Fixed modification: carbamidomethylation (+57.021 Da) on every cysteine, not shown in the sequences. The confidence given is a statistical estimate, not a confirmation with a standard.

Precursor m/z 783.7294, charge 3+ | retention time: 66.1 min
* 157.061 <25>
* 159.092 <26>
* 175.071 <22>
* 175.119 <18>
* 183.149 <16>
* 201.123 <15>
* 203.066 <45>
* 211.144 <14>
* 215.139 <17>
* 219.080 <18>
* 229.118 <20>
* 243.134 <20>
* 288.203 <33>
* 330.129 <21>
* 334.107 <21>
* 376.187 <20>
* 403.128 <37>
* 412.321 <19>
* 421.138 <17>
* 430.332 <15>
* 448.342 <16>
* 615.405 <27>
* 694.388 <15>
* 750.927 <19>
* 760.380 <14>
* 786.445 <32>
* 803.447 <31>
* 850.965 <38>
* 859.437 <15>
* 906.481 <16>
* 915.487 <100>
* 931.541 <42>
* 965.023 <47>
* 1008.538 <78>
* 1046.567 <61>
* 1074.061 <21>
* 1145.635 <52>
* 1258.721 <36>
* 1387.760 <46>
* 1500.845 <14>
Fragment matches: 175.071 [a2], 175.119 [y1], 201.123 [internal-VE-CO], 203.066 [b2], 215.139 [internal-IE-CO], 219.080 [internal-MS], 229.118 [internal-VE], 243.134 [internal-IE], 288.203 [y2], 330.129 [internal-EEA], 334.107 [b3], 403.128 [b4-H2O], 421.138 [b4], 694.388 [y11++], 750.927 [y12++], 786.445 [y13++], 803.447 [y6], 850.965 [y14++], 906.481 [y15-H2O++], 915.487 [y15++], 931.541 [y7], 965.023 [y16++], 1008.538 [y17++], 1046.567 [y8], 1074.061 [y18++], 1145.635 [y9], 1258.721 [y10], 1387.760 [y11], 1500.845 [y12]
Matches:
1. SDMSVEEAIELVDKCILEIR [very high, 99%]
Chemical formula: C99H169N25O36S2
Calculated monoisotopic mass: 2348.1603 Da
Bond coverage: 15 of 19
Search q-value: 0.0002
Observed mass: 2348.166 Da

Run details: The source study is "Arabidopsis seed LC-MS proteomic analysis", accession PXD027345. Sample species: Arabidopsis thaliana. Protein digestion was performed with trypsin. Spectra from Q Exactive HF, fragmentation method HCD.